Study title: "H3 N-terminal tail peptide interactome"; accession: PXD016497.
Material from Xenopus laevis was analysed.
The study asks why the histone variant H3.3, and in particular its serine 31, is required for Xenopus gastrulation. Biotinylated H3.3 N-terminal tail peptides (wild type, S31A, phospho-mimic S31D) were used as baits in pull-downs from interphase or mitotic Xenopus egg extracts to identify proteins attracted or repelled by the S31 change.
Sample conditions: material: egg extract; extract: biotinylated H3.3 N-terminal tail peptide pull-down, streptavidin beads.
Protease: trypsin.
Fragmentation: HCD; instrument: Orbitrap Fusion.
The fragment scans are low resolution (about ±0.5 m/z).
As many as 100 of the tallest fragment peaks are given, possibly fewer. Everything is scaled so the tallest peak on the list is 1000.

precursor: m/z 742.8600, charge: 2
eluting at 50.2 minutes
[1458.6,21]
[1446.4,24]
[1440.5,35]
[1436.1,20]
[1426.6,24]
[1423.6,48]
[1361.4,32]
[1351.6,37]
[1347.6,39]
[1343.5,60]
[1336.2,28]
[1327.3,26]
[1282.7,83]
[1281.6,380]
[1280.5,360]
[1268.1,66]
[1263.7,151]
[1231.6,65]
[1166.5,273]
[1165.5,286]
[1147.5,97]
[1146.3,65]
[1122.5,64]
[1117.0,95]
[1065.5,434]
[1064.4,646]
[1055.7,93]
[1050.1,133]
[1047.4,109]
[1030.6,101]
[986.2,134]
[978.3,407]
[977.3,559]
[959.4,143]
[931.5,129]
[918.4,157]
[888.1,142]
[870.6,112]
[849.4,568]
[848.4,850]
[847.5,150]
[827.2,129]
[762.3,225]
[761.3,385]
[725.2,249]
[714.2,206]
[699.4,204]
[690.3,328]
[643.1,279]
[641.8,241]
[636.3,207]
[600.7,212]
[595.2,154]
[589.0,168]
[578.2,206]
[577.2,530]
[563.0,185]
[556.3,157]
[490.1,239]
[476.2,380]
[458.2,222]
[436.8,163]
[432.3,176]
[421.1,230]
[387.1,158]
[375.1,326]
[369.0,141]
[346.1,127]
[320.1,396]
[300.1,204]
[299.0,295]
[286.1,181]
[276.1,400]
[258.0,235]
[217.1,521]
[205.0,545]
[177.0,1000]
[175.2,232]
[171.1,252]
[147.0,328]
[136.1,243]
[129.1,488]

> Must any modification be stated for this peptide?
Negative.

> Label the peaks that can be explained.
129.1: y1-H2O | 147.0: y1 | 177.0: a2 | 205.0: b2 | 258.0: y2-H2O | 276.1: y2 | 320.1: b3 | 375.1: y3 | 421.1: b4 | 458.2: y4-H2O | 476.2: y4 | 490.1: b5-H2O | 577.2: y5 | 578.2: y5 isotope | 690.3: y6 | 714.2: y13++ | 761.3: y7 | 762.3: y7 isotope | 848.4: y8 | 849.4: y8 isotope | 959.4: y9-H2O | 977.3: y9 | 978.3: y9 isotope | 1047.4: y10-NH3 | 1064.4: y10 | 1065.5: y10 isotope | 1147.5: y11-H2O | 1165.5: y11 | 1280.5: y12

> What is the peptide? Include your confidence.
GFDTSESALTTVEK - very strong

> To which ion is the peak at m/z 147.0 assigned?
The peak at m/z 147.0 is assigned to y1, which represents the last residue (K), charge 1+.

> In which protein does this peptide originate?
Coatomer subunit beta' (copb2.L, A0A8J0V9C2), residues 841 to 854; the same sequence is also encoded elsewhere (other genes: 1).

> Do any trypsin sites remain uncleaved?
None present.

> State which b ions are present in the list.
b2, b3 and b4.